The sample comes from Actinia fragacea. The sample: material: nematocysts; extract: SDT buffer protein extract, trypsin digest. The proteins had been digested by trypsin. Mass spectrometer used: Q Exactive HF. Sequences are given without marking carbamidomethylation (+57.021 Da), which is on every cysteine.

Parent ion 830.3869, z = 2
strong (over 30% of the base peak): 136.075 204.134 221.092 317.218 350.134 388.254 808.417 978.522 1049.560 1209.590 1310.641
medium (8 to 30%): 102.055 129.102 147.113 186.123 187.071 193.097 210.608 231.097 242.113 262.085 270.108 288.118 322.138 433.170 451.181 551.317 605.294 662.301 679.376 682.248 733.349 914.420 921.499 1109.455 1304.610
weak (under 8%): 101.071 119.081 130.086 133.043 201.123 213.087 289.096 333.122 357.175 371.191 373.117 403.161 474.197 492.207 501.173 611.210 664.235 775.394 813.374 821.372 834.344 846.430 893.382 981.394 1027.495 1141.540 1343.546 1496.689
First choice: YGETCAGLEQYAIGK (confidence 99%)
PTMs: only the fixed ones; Molecular formula: C72H110N18O25S; Explained intensity: 88%; Cleavages seen: 14 of 14; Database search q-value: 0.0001; Precursor neutral mass: 1658.759 Da
Peak annotations: imm. Q at 101.07 | imm. E at 102.06 | y1-H2O at 129.10 | y1-NH3 at 130.09 | imm. C(cam) at 133.04 | imm. Y at 136.08 | y1 at 147.11 | y2-H2O at 186.12 | internal GE at 187.07 | a2 at 193.10 | y2 at 204.13 | internal ET-H2O at 213.09 | b2 at 221.09 | internal ET at 231.10 | internal TC at 262.09 | internal GET-H2O at 270.11 | internal GET at 288.12 | internal CAG at 289.10 | y3 at 317.22 | a3 at 322.14 | internal TCA at 333.12 | b3 at 350.13 | internal LEQ at 371.19 | y4 at 388.25 | b4-H2O at 433.17 | b4 at 451.18 | internal EQYA at 492.21 | y5 at 551.32 | y11++ at 605.29 | b5 at 611.21 | b6-H2O at 664.24 | y6 at 679.38 | b6 at 682.25 | y7 at 808.42 | p-H2O++ at 821.37 | b8-H2O at 834.34 | y8 at 921.50 | y9 at 978.52 | b9 at 981.39 | y10 at 1049.56 | b10 at 1109.46 | y11 at 1209.59 | y12 at 1310.64 | b12 at 1343.55 | y14 at 1496.69
Likely also present: DIQYNLTTETSYGR [z=2] - b3 at 357.18 | y7 at 813.37 | y8 at 914.42 | y9 at 1027.50 | y10 at 1141.54 | y11 at 1304.61